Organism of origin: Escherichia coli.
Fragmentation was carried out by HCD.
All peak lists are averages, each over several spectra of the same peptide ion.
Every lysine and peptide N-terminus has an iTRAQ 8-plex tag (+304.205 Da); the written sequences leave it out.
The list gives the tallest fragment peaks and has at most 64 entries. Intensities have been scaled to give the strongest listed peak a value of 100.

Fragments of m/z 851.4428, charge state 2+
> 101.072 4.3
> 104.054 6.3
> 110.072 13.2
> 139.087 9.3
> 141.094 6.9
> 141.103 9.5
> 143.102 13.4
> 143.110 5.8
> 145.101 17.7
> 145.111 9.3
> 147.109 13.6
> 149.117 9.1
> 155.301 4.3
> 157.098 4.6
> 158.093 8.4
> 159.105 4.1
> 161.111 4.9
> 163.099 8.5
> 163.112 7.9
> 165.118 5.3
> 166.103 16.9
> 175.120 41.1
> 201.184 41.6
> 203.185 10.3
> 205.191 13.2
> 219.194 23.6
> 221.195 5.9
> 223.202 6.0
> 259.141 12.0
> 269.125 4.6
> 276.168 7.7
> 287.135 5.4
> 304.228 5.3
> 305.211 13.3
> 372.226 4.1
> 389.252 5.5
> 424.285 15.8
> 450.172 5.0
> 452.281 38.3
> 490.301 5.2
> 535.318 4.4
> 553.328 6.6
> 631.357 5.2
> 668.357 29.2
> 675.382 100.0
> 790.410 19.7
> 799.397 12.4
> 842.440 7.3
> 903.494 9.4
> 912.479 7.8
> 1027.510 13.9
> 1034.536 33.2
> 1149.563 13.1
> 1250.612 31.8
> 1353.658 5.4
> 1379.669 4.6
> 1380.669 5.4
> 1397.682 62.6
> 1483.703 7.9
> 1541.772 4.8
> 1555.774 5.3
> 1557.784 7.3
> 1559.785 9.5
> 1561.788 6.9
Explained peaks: 675.382 [y6], 175.120 [y1], 452.281 [b1], 1034.536 [y9], 1250.612 [y11], 668.357 [b3], 790.410 [y7], 424.285 [a1], 1027.510 [b6], 305.211 [intact tag], 1149.563 [y10], 799.397 [b4], 259.141 [y2-NH3], 903.494 [y8], 158.093 [y1-NH3], 912.479 [b5], 276.168 [y2], 842.440 [precursor-H2O++], 553.328 [b2], 104.054 [immonium M], 389.252 [y3], 287.135 [int GQT], 490.301 [y4], 269.125 [int GQT-H2O], 535.318 [b2-H2O], 101.072 [immonium Q], 372.226 [y3-NH3]
Best match: FTDMIDGQTITR (confidence 99%)
Modified residues: only the fixed ones | Monoisotopic mass: 1700.8710 Da | Matched intensity: 54% | Protein match: DNA-directed RNA polymerase subunit beta' (rpoC, P0A8T7) | Residues: 1037-1048 | Species: Escherichia coli | Residues whose order the peaks leave open: G7-Q8